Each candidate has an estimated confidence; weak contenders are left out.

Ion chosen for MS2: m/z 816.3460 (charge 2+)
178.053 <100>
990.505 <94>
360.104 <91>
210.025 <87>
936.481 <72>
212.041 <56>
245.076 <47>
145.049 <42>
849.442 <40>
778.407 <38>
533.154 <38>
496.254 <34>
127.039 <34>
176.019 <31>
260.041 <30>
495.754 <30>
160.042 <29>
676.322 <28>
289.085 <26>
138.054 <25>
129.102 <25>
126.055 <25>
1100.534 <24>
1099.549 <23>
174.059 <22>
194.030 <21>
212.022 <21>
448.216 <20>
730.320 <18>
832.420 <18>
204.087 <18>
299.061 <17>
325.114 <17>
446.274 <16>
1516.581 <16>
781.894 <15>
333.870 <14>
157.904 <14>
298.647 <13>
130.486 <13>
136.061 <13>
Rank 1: [Acetyl]-MDEDYSASSSAGGGKK
ID confidence: 90%
Close rivals: none found
Theoretical neutral mass: 1630.6781 Da; Precursor error: -0.4 ppm; Matched intensity: 30%; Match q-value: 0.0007; Observed mass: 1630.677 Da
Explained peaks: 129.102 -> y1-H2O; 174.059 -> b1; 289.085 -> b2; 360.104 -> internal-DED; 446.274 -> y5; 533.154 -> b4; 778.407 -> y9; 832.420 -> y10-NH3; 849.442 -> y10; 936.481 -> y11; 1099.549 -> y12

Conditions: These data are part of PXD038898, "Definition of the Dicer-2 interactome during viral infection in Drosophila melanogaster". The material is from Drosophila melanogaster. Experimental condition: material: whole adult flies; extract: anti-GFP immunoprecipitate. Digestion of the proteins employed trypsin. The spectra were recorded on Q Exactive.